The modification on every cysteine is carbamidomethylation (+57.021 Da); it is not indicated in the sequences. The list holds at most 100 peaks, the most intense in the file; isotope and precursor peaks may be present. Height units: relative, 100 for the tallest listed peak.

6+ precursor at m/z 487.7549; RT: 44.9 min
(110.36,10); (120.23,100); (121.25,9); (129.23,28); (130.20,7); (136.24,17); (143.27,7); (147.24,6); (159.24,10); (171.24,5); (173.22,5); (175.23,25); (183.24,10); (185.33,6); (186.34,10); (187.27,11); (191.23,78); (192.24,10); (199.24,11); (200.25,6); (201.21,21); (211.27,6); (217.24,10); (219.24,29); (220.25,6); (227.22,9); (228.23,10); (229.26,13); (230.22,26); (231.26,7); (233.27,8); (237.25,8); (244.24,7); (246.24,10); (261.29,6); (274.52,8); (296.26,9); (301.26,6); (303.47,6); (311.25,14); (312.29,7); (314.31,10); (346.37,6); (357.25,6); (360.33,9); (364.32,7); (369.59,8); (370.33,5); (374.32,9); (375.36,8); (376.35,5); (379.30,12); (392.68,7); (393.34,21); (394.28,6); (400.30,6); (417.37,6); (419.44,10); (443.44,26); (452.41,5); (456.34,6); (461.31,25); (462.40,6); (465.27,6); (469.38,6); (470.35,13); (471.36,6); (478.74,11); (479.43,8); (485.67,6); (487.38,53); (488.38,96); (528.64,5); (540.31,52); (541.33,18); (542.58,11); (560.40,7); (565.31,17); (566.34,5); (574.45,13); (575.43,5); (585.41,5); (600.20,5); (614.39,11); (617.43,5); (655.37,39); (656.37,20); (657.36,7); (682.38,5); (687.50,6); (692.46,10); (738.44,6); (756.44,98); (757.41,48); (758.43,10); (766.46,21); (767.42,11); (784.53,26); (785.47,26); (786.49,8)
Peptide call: YM[Oxidation]PESMDIVHYVDKLDGKPLLTGKR
ID confidence: 80%
Also possible: YMPESM[Oxidation]DIVHYVDKLDGKPLLTGKR (confidence 15%)
The doubt is over which residue is modified.
Species: Escherichia coli | Measured neutral mass: 2920.486 Da
Annotation for the leading candidate: [(175.23, "y1"), (311.25, "b2"), (360.33, "y3"), (461.31, "y4"), (462.40, "y4 iso1"), (574.45, "y5"), (575.43, "y5 iso1"), (687.50, "y6"), (784.53, "y7")]

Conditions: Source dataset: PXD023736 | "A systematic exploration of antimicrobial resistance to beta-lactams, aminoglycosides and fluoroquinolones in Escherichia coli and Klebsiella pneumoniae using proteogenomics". The analysed material came from Escherichia coli. Proteolysis: trypsin. Note that the data were acquired on Orbitrap Fusion Lumos with HCD fragmentation. MS2 resolution: low (0.5 m/z tolerance).